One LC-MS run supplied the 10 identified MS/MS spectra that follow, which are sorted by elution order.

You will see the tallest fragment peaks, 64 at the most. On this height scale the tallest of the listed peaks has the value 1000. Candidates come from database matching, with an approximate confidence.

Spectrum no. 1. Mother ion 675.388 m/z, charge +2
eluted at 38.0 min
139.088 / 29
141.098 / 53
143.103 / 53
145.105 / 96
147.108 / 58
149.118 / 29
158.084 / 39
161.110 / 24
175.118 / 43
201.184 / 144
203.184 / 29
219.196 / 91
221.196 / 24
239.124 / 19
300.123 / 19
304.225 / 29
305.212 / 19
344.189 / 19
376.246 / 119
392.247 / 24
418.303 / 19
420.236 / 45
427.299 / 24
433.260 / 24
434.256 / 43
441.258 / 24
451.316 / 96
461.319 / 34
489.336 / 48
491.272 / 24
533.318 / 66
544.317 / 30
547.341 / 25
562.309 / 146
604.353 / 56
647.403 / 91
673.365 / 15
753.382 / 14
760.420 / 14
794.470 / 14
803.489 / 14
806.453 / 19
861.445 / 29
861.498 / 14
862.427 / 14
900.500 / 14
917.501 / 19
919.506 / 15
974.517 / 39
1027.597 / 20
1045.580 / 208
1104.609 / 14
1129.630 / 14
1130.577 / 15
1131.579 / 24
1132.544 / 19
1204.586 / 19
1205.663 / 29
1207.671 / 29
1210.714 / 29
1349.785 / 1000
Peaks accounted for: y1+ at 175.118, y5+ at 544.317, y6+ at 673.365, y8+ at 861.445, y9+ at 974.517, b1+ at 376.246, b2+ at 489.336, b5+ at 806.453, b8+ at 1104.609, cleaved tag at 305.212
Ranking:
1. [iTRAQ8plex]-ALTSELANAR, 90%
Mods: an iTRAQ 8-plex tag on the N-terminus | Monoisotopic mass: 1348.7617 Da | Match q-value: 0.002

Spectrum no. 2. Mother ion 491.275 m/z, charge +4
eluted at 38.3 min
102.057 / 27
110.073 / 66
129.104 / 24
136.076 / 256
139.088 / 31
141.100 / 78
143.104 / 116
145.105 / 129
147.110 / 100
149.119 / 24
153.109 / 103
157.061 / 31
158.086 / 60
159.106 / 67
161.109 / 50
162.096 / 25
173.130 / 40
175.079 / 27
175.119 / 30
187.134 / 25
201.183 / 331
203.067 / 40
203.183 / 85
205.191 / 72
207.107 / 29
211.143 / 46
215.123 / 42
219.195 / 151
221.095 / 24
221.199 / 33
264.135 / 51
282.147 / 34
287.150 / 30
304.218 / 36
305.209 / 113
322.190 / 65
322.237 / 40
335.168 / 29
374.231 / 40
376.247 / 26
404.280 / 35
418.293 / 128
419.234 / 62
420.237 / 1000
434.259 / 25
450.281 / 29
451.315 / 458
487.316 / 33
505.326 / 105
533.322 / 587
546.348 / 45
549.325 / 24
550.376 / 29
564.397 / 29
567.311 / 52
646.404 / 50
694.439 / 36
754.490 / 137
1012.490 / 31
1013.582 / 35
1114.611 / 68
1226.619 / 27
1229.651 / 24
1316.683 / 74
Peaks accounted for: y1+ at 451.315, y2++ at 304.218, y3+ at 754.490, y6+ at 1013.582, y7+ at 1114.611, y8+ at 1229.651, y9+ at 1316.683, b1+ at 420.237, b2+ at 533.322, b3+ at 646.404, a2+ at 505.326, int. SD at 203.067
Ranking:
1. [iTRAQ8plex]-DIISDTSGDFRK[iTRAQ8plex], 99%
Mods: an iTRAQ 8-plex tag on the N-terminus and an iTRAQ 8-plex tag on K12 | Monoisotopic mass: 1961.0679 Da | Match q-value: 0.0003

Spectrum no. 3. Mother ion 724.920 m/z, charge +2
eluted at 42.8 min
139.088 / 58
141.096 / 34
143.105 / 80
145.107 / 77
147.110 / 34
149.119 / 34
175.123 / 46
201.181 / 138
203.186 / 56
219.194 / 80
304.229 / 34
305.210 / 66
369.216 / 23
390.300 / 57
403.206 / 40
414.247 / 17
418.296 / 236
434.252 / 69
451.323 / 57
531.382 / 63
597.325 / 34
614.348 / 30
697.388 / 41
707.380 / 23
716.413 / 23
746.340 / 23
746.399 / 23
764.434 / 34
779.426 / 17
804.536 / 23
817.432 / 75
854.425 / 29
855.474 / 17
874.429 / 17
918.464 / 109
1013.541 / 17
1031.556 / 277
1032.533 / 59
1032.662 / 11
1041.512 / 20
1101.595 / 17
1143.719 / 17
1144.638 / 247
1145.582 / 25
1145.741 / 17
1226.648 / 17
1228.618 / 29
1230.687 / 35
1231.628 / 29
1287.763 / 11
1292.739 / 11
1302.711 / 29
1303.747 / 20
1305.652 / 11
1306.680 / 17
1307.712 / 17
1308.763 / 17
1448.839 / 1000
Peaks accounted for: y3+ at 403.206, y7+ at 817.432, y8+ at 918.464, y9+ at 1031.556, b1+ at 418.296, b2+ at 531.382, y9-H2O+ at 1013.541, a1+ at 390.300, parent-NH3++ at 716.413, parent+ at 1448.839
Ranking:
1. [iTRAQ8plex]-ILTATIENNR, 90%
Mods: an iTRAQ 8-plex tag on the N-terminus | Monoisotopic mass: 1447.8301 Da | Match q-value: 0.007

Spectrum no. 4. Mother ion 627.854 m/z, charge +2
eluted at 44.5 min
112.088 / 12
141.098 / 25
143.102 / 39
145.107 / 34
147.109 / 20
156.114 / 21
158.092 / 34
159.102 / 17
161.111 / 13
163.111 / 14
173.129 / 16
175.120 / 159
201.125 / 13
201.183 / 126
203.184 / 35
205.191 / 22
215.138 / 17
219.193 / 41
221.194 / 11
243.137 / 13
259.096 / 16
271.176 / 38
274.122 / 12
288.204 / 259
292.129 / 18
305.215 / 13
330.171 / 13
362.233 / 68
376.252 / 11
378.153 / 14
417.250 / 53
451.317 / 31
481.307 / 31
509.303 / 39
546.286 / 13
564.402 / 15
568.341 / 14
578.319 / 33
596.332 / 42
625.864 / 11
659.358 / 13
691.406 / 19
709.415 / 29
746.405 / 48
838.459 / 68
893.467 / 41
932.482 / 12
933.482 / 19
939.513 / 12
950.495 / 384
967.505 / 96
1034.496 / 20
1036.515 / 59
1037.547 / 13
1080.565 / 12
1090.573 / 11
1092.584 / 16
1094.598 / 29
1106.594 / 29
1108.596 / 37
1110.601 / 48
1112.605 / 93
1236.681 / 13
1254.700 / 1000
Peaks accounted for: y1+ at 175.120, y2+ at 288.204, y3+ at 417.250, y4+ at 546.286, y6+ at 746.405, y7+ at 893.467, b1+ at 362.233, b2+ at 509.303, b3+ at 596.332, b4+ at 709.415, b5+ at 838.459, b6+ at 967.505, y1-NH3+ at 158.092, y2-NH3+ at 271.176, b3-H2O+ at 578.319, b4-H2O+ at 691.406, a2+ at 481.307, a3+ at 568.341, a6+ at 939.513, parent+ at 1254.700, Imm-R-NH3 at 112.088, cleaved tag at 305.215
Ranking:
1. [iTRAQ8plex]-GFSLEELR, 99%
Mods: an iTRAQ 8-plex tag on the N-terminus | Monoisotopic mass: 1253.6923 Da | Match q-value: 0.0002

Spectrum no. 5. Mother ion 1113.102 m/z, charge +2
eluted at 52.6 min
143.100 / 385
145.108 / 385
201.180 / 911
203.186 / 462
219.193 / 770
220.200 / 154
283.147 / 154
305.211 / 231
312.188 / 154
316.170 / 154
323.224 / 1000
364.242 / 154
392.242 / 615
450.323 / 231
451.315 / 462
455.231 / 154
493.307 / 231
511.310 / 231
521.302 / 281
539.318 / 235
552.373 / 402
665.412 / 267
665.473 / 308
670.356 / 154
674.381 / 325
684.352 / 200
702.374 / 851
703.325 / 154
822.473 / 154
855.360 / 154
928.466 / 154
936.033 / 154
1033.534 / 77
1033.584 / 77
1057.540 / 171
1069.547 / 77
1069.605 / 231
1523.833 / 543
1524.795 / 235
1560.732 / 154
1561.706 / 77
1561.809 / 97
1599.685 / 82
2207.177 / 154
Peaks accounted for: y1+ at 451.315, y2+ at 552.373, y7+ at 1069.605, y11+ at 1523.833, b1+ at 392.242, b2+ at 539.318, b3+ at 702.374, b5+ at 928.466, b11+ at 1560.732, b2-H2O+ at 521.302, b3-H2O+ at 684.352, a1+ at 364.242, a2+ at 511.310, a3+ at 674.381, cleaved tag at 305.211
Ranking:
1. [iTRAQ8plex]-SFYPEEVSSMVLTK[iTRAQ8plex], 99%
Mods: an iTRAQ 8-plex tag on the N-terminus and an iTRAQ 8-plex tag on K14 | Monoisotopic mass: 2224.1911 Da | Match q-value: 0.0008

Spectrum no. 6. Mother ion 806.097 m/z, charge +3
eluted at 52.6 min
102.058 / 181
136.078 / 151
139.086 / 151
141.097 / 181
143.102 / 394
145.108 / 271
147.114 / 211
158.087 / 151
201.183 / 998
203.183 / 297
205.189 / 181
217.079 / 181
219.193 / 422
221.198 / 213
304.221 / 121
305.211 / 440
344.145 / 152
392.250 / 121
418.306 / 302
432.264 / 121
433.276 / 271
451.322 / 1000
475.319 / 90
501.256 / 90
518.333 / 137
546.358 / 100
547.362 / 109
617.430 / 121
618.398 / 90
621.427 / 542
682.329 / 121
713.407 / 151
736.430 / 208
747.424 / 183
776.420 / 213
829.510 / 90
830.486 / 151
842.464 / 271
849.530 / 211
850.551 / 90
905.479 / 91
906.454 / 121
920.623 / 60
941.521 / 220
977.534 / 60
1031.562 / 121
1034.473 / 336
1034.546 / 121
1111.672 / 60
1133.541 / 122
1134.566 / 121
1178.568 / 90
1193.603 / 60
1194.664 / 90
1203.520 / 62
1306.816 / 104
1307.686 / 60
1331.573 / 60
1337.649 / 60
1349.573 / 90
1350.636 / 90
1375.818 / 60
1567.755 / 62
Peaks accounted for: y1+ at 451.322, y3+ at 621.427, y5+ at 849.530, b1+ at 433.276, b2+ at 546.358, b4+ at 776.420, b11+ at 1567.755, y11-H2O++ at 747.424, int. LDD at 344.145
Ranking:
1. [iTRAQ8plex]-QLDDEEVSEFALDGLK[iTRAQ8plex], 90%
Mods: an iTRAQ 8-plex tag on the N-terminus and an iTRAQ 8-plex tag on K16 | Monoisotopic mass: 2415.2631 Da | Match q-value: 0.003

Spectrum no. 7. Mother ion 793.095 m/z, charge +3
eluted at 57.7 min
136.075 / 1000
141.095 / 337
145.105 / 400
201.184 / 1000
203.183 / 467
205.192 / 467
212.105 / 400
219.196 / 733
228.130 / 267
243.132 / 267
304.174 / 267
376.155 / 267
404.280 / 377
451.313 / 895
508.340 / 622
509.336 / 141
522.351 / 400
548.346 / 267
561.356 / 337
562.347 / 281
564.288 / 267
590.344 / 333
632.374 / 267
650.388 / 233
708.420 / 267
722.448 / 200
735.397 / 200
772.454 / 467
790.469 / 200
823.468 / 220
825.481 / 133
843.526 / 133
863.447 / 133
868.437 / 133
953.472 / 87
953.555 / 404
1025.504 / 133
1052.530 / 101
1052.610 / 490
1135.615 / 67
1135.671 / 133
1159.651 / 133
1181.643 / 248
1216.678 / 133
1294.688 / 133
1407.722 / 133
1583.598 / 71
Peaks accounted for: y1+ at 451.313, y2+ at 508.340, y4+ at 708.420, b1+ at 404.280, b3+ at 590.344, b5+ at 790.469, b7+ at 1052.610, b8+ at 1181.643, y6-NH3+ at 953.472, y10-NH3+ at 1407.722, b5-H2O+ at 772.454, a3+ at 562.347, int. LM[Oxidation]D at 376.155, Imm-Y at 136.075
Ranking:
1. [iTRAQ8plex]-VGEVTYVELLM[Oxidation]DAEGK[iTRAQ8plex], 99%
Mods: an iTRAQ 8-plex tag on the N-terminus, oxidation on M11 and an iTRAQ 8-plex tag on K16 | Monoisotopic mass: 2376.2708 Da | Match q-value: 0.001

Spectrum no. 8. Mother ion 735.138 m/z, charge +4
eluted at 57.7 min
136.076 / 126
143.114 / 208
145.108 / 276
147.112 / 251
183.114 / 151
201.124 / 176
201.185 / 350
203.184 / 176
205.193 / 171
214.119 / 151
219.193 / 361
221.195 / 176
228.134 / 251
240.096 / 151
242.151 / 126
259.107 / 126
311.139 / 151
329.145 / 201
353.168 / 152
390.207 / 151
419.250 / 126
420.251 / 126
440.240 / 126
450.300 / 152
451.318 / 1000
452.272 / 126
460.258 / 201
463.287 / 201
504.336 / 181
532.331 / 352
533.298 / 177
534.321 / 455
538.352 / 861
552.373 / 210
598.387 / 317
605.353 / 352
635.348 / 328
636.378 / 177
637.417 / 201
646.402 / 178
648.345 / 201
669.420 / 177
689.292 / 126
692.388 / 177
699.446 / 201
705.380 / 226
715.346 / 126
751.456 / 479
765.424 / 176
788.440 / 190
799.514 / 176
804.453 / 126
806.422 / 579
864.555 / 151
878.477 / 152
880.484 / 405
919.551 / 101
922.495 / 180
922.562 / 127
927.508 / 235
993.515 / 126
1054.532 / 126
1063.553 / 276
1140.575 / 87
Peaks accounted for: y1+ at 451.318, y2+ at 598.387, y3+ at 669.420, y5+ at 927.508, b2+ at 533.298, b5+ at 880.484
Ranking:
1. [iTRAQ8plex]-NNLSFIETSALDSTNVEEAFK[iTRAQ8plex], 90%
Mods: an iTRAQ 8-plex tag on the N-terminus and an iTRAQ 8-plex tag on K21 | Monoisotopic mass: 2936.5229 Da | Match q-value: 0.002

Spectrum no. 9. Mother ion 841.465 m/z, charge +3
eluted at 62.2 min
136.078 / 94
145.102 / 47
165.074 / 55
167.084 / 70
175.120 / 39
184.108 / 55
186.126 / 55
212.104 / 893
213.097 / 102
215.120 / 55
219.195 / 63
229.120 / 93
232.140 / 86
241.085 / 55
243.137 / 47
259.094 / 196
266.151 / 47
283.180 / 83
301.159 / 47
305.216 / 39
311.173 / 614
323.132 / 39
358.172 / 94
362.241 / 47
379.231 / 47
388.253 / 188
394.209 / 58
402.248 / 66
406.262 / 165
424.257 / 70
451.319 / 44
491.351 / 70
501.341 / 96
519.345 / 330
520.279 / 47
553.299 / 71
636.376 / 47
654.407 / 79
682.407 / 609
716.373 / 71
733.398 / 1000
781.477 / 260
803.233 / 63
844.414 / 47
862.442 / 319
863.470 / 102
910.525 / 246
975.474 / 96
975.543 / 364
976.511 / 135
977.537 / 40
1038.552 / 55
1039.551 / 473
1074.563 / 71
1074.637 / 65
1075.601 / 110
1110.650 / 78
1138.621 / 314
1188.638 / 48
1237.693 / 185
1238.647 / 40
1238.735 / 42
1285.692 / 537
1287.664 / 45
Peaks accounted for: y1+ at 175.120, y2+ at 232.140, y4+ at 402.248, y7+ at 733.398, y8+ at 862.442, y9+ at 975.543, y11+ at 1188.638, y12+ at 1285.692, b1+ at 406.262, b2+ at 519.345, b3+ at 682.407, b4+ at 781.477, b5+ at 910.525, b6+ at 1039.551, b7+ at 1138.621, b8+ at 1237.693, y7-NH3+ at 716.373, b2-H2O+ at 501.341, a2+ at 491.351, a3+ at 654.407, int. PN-CO at 184.108, int. PN at 212.104, int. VE at 229.120, int. EE at 259.094, int. VPN at 311.173, int. PNVI at 424.257, int. PNVIE at 553.299, Imm-Y at 136.078
Ranking:
1. [iTRAQ8plex]-TLYVEEVVPNVIEPSFGLGR, 99%
Mods: an iTRAQ 8-plex tag on the N-terminus | Monoisotopic mass: 2521.3735 Da | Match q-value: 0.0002

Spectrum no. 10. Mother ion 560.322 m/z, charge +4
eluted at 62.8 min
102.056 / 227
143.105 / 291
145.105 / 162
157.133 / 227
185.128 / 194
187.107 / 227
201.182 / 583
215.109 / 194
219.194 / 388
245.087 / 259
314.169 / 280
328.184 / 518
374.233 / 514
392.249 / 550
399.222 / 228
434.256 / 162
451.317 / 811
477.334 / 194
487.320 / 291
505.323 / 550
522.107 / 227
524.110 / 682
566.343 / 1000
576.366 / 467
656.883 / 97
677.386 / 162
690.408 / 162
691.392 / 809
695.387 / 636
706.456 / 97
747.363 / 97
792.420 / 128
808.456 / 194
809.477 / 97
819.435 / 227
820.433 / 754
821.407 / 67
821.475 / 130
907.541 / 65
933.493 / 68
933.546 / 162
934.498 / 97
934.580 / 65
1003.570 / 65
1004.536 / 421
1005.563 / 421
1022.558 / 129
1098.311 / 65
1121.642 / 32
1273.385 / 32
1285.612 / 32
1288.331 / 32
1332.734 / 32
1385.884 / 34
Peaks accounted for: y1+ at 451.317, y2+ at 566.343, y3+ at 695.387, y4+ at 808.456, y5+ at 907.541, y6+ at 1022.558, y7+ at 1121.642, b1+ at 392.249, b2+ at 505.323, b3+ at 576.366, b4+ at 691.392, b5+ at 820.433, y3-H2O+ at 677.386, b2-H2O+ at 487.320, a2+ at 477.334, int. LA-CO at 157.133, int. LA at 185.128, int. ELA at 314.169, int. LVD at 328.184, int. ALVD at 399.222, Imm-E at 102.056
Ranking:
1. [iTRAQ8plex]-SLADELALVDVLEDK[iTRAQ8plex], 99%
Mods: an iTRAQ 8-plex tag on the N-terminus and an iTRAQ 8-plex tag on K15 | Monoisotopic mass: 2237.2616 Da | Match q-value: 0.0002

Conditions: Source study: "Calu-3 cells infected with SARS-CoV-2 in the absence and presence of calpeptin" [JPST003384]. Sample organism: Homo sapiens. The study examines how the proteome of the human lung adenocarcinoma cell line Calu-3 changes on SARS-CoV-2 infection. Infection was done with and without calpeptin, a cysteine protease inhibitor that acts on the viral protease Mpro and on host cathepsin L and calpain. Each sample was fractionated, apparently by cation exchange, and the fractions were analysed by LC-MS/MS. The sample: strain: Calu-3; material: cells. enzyme=trypsin. MS instrument: TripleTOF 5600.